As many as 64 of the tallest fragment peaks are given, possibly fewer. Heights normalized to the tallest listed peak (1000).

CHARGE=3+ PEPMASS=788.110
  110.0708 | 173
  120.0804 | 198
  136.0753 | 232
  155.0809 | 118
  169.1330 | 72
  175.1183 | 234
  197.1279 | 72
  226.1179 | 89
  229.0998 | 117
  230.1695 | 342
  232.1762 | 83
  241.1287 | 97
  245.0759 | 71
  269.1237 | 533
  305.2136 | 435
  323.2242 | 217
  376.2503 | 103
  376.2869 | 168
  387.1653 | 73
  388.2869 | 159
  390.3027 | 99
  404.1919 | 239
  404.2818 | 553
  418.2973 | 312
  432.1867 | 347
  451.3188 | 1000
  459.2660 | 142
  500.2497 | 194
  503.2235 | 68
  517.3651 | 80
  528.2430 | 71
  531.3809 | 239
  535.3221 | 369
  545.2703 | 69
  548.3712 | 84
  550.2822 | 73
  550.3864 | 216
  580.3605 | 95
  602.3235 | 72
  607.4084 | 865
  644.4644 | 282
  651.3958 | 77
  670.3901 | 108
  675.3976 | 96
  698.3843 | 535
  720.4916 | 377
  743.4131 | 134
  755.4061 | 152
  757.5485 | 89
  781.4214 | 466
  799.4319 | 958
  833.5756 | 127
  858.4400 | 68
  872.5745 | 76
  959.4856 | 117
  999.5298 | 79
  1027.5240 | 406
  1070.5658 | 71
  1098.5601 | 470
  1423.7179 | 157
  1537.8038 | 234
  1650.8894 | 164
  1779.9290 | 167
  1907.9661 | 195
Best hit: [+304.2071]-VMYTPMAPGNYLIGVK[+304.2071]
ID confidence: 0.99
Other possibilities: none in contention
Mods: a TMTpro tag on the N-terminus and a TMTpro tag on K16
Bonds covered: 11 of 15
Organism: Mus musculus
Residues the ladder does not order: P5-M6, P8-Y11
Assignments:
imm(Y) 136.08
internal-PG 155.08
internal-APG 226.12
internal-PM 229.10
internal-PGN 269.12
cleaved tag 305.21
a1 376.29
b1 404.28
internal-PGNY 432.19
y1 451.32
b2 535.32
internal-PGNYL 545.27
y2 550.39
y3 607.41
a3 670.39
b3 698.38
y4 720.49
b4-H2O 781.42
b4 799.43
y5 833.58
a6 999.53
b6 1027.52
a7 1070.57
b7 1098.56
Probably co-isolated: [+304.2071]-IIILDEADSMTDGAQQALR [z=3] - y1 175.12, b2 531.38, b3 644.46, y7 743.41, b4 757.55, y8 858.44, b5 872.57, y9 959.49

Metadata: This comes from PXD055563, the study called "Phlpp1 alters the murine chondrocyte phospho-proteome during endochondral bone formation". Sample origin: Mus musculus. Protease: trypsin. Data acquired on Orbitrap Fusion Lumos.